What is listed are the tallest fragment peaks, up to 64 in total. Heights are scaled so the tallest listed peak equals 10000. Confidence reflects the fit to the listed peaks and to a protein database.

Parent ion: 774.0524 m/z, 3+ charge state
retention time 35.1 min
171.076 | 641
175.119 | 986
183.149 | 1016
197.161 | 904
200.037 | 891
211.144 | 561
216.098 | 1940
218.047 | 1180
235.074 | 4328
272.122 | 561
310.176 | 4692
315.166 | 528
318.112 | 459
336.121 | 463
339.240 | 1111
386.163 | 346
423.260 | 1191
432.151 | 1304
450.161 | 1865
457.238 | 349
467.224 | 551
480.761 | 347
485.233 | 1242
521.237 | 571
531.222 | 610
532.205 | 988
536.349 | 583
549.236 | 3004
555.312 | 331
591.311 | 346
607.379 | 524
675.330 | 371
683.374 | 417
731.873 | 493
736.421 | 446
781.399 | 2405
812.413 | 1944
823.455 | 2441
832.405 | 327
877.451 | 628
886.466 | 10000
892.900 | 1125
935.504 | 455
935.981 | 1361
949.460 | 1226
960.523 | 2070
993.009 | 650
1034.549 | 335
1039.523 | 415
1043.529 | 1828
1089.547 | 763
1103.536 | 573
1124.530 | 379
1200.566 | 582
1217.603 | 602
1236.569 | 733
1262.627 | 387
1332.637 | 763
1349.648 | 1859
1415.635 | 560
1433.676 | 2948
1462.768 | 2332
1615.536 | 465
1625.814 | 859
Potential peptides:
1. SM[Oxidation]TNVPLKTDQEHSEALLYK 0.99
Modified residues: oxidation on M2
Chemical formula: C100H162N26O35S
Monoisotopic mass: 2319.1417 Da
Mass error: -2.7 ppm
Share of listed intensity explained: 78%
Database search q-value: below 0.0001
Source protein: NMDA receptor-regulated protein 1 (SMACR_03026, A0A8S8ZTY5)
Neutral mass: 2319.135 Da
Stretches of unproven order: S1-M2, P6-L7, Y19-K20
Fragment matches: 310.18 y2; 423.26 y3; 536.35 y4; 607.38 y5; 736.42 y6; 823.46 y7; 960.52 y8; 480.76 y8++; 1089.55 y9; 1217.60 y10; 1332.64 y11; 1433.68 y12; 781.40 y13++; 886.47 y15++; 935.98 y16++; 993.01 y17++; 1043.53 y18++; 235.07 b2; 336.12 b3; 450.16 b4; 549.24 b5; 1103.54 b10; 892.90 b16++; 949.46 b17++; 1200.57 y10-NH3; 877.45 y15-H2O++; 1034.55 y18-H2O++; 171.08 b2-CH4SO; 272.12 b3-CH4SO; 318.11 b3-H2O; 386.16 b4-CH4SO; 432.15 b4-H2O; 485.23 b5-CH4SO; 531.22 b5-H2O; 532.21 b5-NH3; 521.24 a5; 183.15 int PL-CO; 211.14 int PL; 216.10 int TN; 315.17 int TNV; 339.24 int PLK; 555.31 int PLKTD; 683.37 int PLKTDQ

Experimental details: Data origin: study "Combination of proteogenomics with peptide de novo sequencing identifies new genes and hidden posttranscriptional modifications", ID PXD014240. Organism of origin: Sordaria macrospora. Recorded for this sample: strain: R19027 (wild type); genotype: wild type; genome: PRJNA391581; material: mycelium; time: 7 days; medium: BMM liquid medium; method: trypsin digestion, pH 8. Cleavage enzyme: trypsin.